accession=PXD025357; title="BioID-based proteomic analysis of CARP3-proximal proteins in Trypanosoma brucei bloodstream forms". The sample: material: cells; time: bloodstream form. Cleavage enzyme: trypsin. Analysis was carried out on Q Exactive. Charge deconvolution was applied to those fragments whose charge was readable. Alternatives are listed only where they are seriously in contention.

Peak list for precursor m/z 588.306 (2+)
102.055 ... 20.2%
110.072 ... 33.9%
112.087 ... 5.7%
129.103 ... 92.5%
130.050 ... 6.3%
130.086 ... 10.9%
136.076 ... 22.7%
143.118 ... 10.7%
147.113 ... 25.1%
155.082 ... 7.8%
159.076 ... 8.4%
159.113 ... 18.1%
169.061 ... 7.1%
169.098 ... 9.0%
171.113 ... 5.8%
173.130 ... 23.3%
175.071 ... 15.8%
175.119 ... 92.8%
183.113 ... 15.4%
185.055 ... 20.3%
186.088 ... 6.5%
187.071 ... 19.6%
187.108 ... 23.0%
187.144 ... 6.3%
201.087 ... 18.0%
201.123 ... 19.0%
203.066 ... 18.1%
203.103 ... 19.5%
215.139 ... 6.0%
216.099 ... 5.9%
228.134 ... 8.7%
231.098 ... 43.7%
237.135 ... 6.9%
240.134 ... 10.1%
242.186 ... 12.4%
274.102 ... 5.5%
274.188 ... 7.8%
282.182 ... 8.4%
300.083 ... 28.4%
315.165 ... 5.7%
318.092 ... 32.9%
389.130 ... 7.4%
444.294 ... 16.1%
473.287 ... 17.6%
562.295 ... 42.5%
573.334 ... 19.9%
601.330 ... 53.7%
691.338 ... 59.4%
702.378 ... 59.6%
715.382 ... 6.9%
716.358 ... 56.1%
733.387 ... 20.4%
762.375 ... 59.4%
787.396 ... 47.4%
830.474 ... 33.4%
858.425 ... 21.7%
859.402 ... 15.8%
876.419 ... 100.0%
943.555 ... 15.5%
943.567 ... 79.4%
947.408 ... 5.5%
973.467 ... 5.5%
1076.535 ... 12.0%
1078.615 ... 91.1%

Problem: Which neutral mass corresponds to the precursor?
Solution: Applying (m/z − 1.00728) × 2 yields 1174.597 Da.

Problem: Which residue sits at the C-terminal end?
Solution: Arginine (R)

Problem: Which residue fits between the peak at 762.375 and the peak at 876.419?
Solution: The observed gap, 114.044, agrees with the residue mass of asparagine (N), 114.043.

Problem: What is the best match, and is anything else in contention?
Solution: VSINAESATQR
Confidence: 99%

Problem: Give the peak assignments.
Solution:
ion	m/z
E immonium	102.06
R-17 immonium	112.09
a2	159.11
b2-18	169.10
y1	175.12
b2	187.11
b3-18	282.18
SIN internal	315.17
y5	562.30
y6	691.34
y7	762.38
y8	876.42
y10	1076.54